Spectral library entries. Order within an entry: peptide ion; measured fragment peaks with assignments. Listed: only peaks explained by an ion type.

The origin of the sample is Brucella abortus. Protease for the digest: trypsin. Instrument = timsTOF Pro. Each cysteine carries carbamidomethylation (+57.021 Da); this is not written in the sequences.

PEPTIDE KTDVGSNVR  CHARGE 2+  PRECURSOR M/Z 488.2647
327.165 (6) [b3-H2O]
457.249 (7) [y4-H2O]
479.260 (9) [p-H2O^2]
532.278 (20) [y5]
631.351 (51) [y6]
746.382 (48) [y7]
829.411 (29) [y8-H2O]
847.432 (100) [y8]
Posterior probability: 98%

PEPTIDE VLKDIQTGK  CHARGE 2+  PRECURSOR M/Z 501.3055
323.241 (4) [b3-H2O]
357.212 (4) [int(LKD)]
456.284 (5) [b4]
546.325 (19) [y5]
661.354 (79) [y6]
771.434 (6) [y7-H2O]
789.448 (100) [y7]
1001.605 (60) [p]
Posterior probability: 99%

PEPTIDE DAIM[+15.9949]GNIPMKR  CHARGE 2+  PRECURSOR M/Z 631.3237
300.150 (13) [b3]
447.194 (23) [b4]
473.243 (31) [y8-NH3^2]
481.749 (26) [y8^2]
531.310 (100) [y4]
573.806 (29) [y10^2]
622.822 (14) [p-NH3^2]
758.434 (26) [y6]
Posterior probability: 99%